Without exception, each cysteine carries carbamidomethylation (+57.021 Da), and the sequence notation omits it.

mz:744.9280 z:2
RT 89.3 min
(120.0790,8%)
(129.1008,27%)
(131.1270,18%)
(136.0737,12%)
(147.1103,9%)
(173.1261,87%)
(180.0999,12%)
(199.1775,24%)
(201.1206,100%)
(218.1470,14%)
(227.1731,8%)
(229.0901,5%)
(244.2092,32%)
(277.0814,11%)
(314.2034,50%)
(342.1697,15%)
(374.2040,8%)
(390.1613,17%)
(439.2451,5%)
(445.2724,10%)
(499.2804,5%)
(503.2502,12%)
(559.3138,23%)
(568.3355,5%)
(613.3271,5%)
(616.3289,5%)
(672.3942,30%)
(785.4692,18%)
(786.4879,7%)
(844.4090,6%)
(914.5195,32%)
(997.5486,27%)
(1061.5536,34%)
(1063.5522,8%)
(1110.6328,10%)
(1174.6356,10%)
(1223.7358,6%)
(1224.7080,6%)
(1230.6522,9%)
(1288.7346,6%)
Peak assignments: 147.1103 y1 +K, 218.1470 y2 +A, 445.2724 y4 +NI, 559.3138 y5 +N, 672.3942 y6 +I, 914.5195 y8 +EL, 1061.5536 y9 +M[Oxidation], 1174.6356 y10 +I, 201.1206 b2 +TV, 314.2034 b3 +L, 129.1008 y1-18, 997.5486 y9-64, 1110.6328 y10-64, 173.1261 a2, 199.1775 internal-LI-28, 227.1731 internal-LI, 229.0901 internal-NN, 277.0814 internal-M[Oxidation]E, 374.2040 internal-LIM[Oxidation], 390.1613 internal-IM[Oxidation]E, 503.2502 internal-LIM[Oxidation]E
Ranked matches:
- TVLIM[Oxidation]ELINNIAK picked at isotope +1 (90%)
Modifications: oxidation on M5
Elemental formula: C66H118N16O20S
Neutral mass: 1487.841 Da (M+1 peak)

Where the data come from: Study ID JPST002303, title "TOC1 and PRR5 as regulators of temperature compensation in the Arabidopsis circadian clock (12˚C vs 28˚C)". Source organism: Arabidopsis thaliana. The study asks how the Arabidopsis circadian clock keeps a period near 24 h across ambient temperatures, focusing on the clock proteins TOC1 and PRR5 and their temperature-dependent degradation by the E3 ligase LKP2. These proteomics runs compare plants at 12 °C and 28 °C. Protease: trypsin. Precursors were fragmented using HCD; instrument: Orbitrap Exploris 480.